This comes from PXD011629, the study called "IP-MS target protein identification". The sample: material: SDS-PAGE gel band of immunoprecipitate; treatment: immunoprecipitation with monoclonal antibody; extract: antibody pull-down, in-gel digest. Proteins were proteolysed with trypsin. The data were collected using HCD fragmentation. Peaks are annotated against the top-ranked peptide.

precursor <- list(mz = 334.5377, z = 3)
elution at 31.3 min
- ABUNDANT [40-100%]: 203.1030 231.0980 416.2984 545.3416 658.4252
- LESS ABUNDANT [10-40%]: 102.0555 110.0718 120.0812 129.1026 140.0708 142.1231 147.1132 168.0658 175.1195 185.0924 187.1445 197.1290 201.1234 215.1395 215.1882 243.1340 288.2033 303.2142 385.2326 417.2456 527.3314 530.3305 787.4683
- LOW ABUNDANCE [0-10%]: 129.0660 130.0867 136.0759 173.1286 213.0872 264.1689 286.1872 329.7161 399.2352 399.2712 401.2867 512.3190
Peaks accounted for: 102.0555 [imm(E)], 129.1026 [y1-H2O], 130.0867 [y1-NH3], 147.1132 [y1], 187.1445 [a2], 197.1290 [b2-H2O], 203.1030 [internal TE-CO], 213.0872 [internal TE-H2O], 215.1395 [b2], 231.0980 [internal TE], 243.1340 [internal EI], 264.1689 [y4-H2O(2+)], 286.1872 [y2-NH3], 303.2142 [y2], 329.7161 [y5(2+)], 385.2326 [y6-H2O(2+)], 399.2352 [internal ELR], 399.2712 [y3-NH3], 416.2984 [y3], 512.3190 [internal IELR], 527.3314 [y4-H2O], 545.3416 [y4], 658.4252 [y5], 787.4683 [y6]
Rank 1: ITEIELRK
Certainty: secure
Elemental formula: C44H80N12O14 | Mass error: -0.4 ppm | Cleavages seen: 6 of 7 | Protein's organism: Homo sapiens | Order not shown by the fragments: I1-T2